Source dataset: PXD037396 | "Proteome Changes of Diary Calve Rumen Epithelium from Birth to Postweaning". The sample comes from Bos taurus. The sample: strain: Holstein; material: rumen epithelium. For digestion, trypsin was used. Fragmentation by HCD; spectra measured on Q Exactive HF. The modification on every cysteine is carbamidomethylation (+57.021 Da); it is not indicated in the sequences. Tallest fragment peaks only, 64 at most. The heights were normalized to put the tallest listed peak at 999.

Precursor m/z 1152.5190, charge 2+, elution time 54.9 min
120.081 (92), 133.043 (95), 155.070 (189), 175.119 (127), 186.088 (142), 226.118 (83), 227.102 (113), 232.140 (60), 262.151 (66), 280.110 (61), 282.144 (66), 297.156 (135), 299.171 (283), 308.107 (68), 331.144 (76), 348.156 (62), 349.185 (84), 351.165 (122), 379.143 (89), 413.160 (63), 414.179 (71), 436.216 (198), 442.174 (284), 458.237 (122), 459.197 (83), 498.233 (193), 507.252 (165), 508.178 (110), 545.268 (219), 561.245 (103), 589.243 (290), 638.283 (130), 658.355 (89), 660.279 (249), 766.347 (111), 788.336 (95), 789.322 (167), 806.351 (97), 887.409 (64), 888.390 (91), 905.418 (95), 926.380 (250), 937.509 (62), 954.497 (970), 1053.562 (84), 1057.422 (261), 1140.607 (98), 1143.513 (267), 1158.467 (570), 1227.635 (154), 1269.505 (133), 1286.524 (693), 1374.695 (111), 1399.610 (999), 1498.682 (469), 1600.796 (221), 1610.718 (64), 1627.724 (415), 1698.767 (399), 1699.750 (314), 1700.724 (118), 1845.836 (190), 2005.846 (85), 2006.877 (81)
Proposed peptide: QGLCFAEVLQTMCQMASSSR (0.99)
PTMs: only the fixed ones
Source protein: Fibrillin-2 (FBN2, F1MTZ4)
Organism: Bos taurus
Neutral mass: 2303.023 Da
Annotation:
  120.08 Imm-F
  133.04 Imm-C(cam)
  175.12 y1
  186.09 b2
  262.15 y2
  280.11 int(CF-CO)
  282.14 b3-NH3
  299.17 b3
  308.11 int(CF)
  331.14 int(GLC)
  348.16 int(FAE)
  349.19 y3
  379.14 int(CFA)
  436.22 y4
  442.17 b4-NH3
  459.20 b4
  507.25 y5
  589.24 b5-NH3
  660.28 b6-NH3
  766.35 y7
  788.34 b7-H2O
  789.32 b7-NH3
  806.35 b7
  887.41 b8-H2O
  888.39 b8-NH3
  905.42 b8
  926.38 y8
  1057.42 y9
  1143.51 precursor-H2O 2+
  1158.47 y10
  1269.51 y11-NH3
  1286.52 y11
  1399.61 y12
  1498.68 y13
  1627.72 y14
  1698.77 y15
  1845.84 y16
  2005.85 y17
Probable co-eluting peptide: AATAPLLEAVDNLSAFASNPEFSSVPAQISPEGR [z=3] - y2 232.14, y4 458.24, y5 545.27, y6 658.36, y9 954.50, y10 1053.56, y11 1140.61, y12 1227.64, y13 1374.70, y15 1600.80